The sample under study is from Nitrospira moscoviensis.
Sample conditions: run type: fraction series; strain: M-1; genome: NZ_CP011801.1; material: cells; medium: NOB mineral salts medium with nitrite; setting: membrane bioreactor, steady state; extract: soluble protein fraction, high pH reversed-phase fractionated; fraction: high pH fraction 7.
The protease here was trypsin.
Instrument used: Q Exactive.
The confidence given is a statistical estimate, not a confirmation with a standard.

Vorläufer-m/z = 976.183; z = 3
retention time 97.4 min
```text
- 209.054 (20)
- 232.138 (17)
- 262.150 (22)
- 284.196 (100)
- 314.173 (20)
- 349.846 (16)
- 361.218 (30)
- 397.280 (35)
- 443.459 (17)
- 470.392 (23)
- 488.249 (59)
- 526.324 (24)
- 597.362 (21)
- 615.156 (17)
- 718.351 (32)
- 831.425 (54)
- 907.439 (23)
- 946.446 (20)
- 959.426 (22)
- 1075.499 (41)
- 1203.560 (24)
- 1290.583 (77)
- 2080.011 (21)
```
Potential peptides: {"IGLILEAIAEKEGLSVSQEDLNNEVSR": "probable, 90%"}
Molecular formula: C125H212N34O46
Theoretical neutral mass: 2925.5295 Da
Matched intensity: 62%
Bond coverage: 10 of 26
Species: Nitrospira moscoviensis
Interpreted peaks: y2 = 262.150, b3 = 284.196, int LEA = 314.173, y3 = 361.218, b4 = 397.280, y6 = 718.351, y7 = 831.425, y8 = 946.446, y9 = 1075.499, y10 = 1203.560, y11 = 1290.583